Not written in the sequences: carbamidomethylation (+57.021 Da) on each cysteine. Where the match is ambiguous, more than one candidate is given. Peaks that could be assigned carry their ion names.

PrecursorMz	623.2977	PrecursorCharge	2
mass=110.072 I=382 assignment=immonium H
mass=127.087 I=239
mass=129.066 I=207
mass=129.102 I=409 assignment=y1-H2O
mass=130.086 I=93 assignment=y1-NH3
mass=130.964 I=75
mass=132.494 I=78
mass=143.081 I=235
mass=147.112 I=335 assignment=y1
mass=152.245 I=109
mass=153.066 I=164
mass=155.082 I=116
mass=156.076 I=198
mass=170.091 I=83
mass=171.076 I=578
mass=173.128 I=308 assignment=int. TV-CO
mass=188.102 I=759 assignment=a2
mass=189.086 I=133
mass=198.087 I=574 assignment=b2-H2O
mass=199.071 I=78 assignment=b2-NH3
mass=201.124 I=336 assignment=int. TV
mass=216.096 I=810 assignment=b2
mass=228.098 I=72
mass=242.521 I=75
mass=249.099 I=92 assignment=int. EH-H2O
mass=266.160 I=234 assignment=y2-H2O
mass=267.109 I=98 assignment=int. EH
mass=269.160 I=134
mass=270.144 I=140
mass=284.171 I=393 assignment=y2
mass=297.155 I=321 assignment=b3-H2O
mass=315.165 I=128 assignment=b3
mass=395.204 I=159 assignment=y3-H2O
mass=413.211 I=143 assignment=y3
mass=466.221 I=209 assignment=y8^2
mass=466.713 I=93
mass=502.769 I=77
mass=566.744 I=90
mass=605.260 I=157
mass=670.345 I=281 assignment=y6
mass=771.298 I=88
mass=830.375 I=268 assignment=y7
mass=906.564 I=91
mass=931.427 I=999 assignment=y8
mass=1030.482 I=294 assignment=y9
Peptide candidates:
1) NTVTCGSIEHK, high, 99%
Mods: only the fixed ones; Monoisotopic mass: 1244.5819 Da; Mass error: -0.9 ppm; Intensity explained: 70%; Cleavages seen: 7 of 10; Precursor neutral mass: 1244.581 Da; Order not shown by the fragments: N1-T2, G6-I8

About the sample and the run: Proteins were cut into peptides with trypsin. The instrument used was Q Exactive. Multiply charged fragments may be listed at their singly charged m/z, since the data were charge-deconvoluted.